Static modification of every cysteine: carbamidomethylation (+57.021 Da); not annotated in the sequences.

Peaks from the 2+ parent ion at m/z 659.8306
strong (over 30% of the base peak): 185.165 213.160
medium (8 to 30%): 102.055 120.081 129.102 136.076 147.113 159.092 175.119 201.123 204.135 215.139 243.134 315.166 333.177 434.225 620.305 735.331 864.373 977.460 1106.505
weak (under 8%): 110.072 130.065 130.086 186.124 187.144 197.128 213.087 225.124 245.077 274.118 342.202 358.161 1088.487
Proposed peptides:
  VIELEN(deam)WTEGK [99%]
Modifications: deamidation on N6
Elemental formula: C59H91N13O21
Mass error: +1.1 ppm
Explained intensity: 84%
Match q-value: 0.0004
Source protein: Ethylmalonyl-CoA decarboxylase (Echdc1, Q6AYG5)
Position in protein: 82-92
Organism: Rattus norvegicus
Precursor neutral mass: 1317.647 Da
Ion assignments:
* 102.055 = immonium E
* 129.102 = y1-H2O
* 130.086 = y1-NH3
* 147.113 = y1
* 159.092 = immonium W
* 185.165 = a2
* 186.124 = y2-H2O
* 204.135 = y2
* 213.160 = b2
* 215.139 = int(IE-CO)
* 225.124 = int(IE-H2O)
* 243.134 = int(IE)
* 245.077 = int(EN(deam))
* 315.166 = y3-H2O
* 333.177 = y3
* 342.202 = b3
* 358.161 = int(LEN(deam))
* 434.225 = y4
* 620.305 = y5
* 735.331 = y6
* 864.373 = y7
* 977.460 = y8
* 1088.487 = y9-H2O
* 1106.505 = y9

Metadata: The sample material stems from Rattus norvegicus. Experimental condition: method: nanoLC-MS/MS, data-dependent acquisition, label-free. Digestion enzyme: trypsin.